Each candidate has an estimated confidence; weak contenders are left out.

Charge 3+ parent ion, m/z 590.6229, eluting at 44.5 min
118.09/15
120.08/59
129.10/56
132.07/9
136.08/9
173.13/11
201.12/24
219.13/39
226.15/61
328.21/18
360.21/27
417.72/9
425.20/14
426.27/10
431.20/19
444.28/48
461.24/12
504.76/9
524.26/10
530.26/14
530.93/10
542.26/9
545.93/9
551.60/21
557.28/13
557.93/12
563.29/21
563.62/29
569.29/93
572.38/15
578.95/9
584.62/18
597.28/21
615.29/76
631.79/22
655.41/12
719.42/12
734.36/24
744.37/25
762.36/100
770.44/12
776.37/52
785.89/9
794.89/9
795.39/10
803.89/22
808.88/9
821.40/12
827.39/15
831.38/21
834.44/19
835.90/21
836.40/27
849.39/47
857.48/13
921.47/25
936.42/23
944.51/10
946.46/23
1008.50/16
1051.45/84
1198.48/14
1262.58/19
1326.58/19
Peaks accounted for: y1 (118.09) | y2 (219.13) | y4 (444.28) | y5 (572.38) | y6 (719.42) | y6++ (360.21) | y7 (834.44) | y7++ (417.72) | y8 (921.47) | y8++ (461.24) | y9 (1008.50) | y9++ (504.76) | b3 (431.20) | b5 (615.29) | b6 (762.36) | b7 (849.39) | b7++ (425.20) | b8 (936.42) | b9 (1051.45) | b10 (1198.48) | b11 (1326.58) | b13++ (776.37) | y2-H2O (201.12) | y4-H2O (426.27) | y6-CH4SO (655.41) | y6-CH4SO++ (328.21) | y7-CH4SO (770.44) | y8-CH4SO (857.48) | y9-CH4SO (944.51) | y10-H2O++ (569.29) | y14-NH3++ (821.40) | b5-H2O (597.28) | b7-H2O (831.38) | b11-CH4SO (1262.58) | a6 (734.36) | p-H2O+++ (584.62) | internal-KP (226.15) | imm F (120.08) | imm Y (136.08)
Proposed sequence: (pyro)-QYRPSFSSDM(ox)KPKTV, 99%
Mods: cyclisation to pyroglutamate on the N-terminus and oxidation on M10
Error: +0.8 ppm
Bond coverage: 10 of 14
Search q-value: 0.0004
Observed mass: 1768.847 Da
Order taken from the database: Q1-R3, P4-S5, P12-K13

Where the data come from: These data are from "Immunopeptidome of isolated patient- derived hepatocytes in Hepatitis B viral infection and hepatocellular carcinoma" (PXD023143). Sample: Homo sapiens. Conditions of this sample: extract: HLA-I bound peptides (immunoprecipitation). Note that the peptides were measured with no protease digestion. Recorded with HCD fragmentation (instrument: Orbitrap Fusion Lumos).